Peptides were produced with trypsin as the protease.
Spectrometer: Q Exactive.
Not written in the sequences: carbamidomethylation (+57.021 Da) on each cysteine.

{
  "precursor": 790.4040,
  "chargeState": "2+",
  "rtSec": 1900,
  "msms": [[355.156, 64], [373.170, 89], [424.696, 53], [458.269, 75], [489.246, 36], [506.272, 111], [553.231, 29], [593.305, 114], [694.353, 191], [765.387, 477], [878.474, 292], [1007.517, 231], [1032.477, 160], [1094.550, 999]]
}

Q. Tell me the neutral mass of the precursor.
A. 1578.793 Da. Working: subtract the proton mass 1.00728 from the m/z, then multiply by 2.

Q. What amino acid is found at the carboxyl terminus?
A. R = arginine.

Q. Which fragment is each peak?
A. 506.272: y(4); 593.305: y(5) +S; 694.353: y(6) +T; 765.387: y(7) +A; 878.474: y(8) +I; 1007.517: y(9) +E; 1094.550: y(10) +S; 373.170: b(4); 489.246: y(4)-NH3

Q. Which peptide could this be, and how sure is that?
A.
1) LDSGISEIATSPSFR (confidence 0.99)

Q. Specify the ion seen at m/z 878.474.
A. The ion y(8) accounts for m/z 878.474: the last 8 residues (IATSPSFR), charge 1+.

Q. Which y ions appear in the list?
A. y4, y5, y6, y7, y8, y9 and y10.